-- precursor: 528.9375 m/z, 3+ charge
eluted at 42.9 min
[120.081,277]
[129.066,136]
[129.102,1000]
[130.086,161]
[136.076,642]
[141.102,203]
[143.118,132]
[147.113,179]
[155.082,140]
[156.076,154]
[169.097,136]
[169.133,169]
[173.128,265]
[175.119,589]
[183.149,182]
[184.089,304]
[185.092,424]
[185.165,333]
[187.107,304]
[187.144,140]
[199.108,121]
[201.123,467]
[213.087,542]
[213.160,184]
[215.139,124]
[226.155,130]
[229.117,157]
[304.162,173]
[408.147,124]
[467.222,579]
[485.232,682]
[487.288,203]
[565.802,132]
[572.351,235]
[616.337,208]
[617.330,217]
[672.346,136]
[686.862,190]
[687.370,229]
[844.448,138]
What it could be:
1. PDIEGETRDALVNR, likely, 80%
Neutral mass: 1583.791 Da
Identified fragments: 175.119: y1; 572.351: y5; 687.370: y6; 565.802: y10²⁺; 686.862: y12²⁺; 213.087: b2; 185.092: a2

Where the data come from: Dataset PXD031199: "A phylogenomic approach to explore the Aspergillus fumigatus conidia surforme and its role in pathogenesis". The sample: material: conidial surface peptides (trypsin shaving); medium: potato dextrose agar. The peptides come from proteins digested with trypsin. Instrument | Q Exactive HF.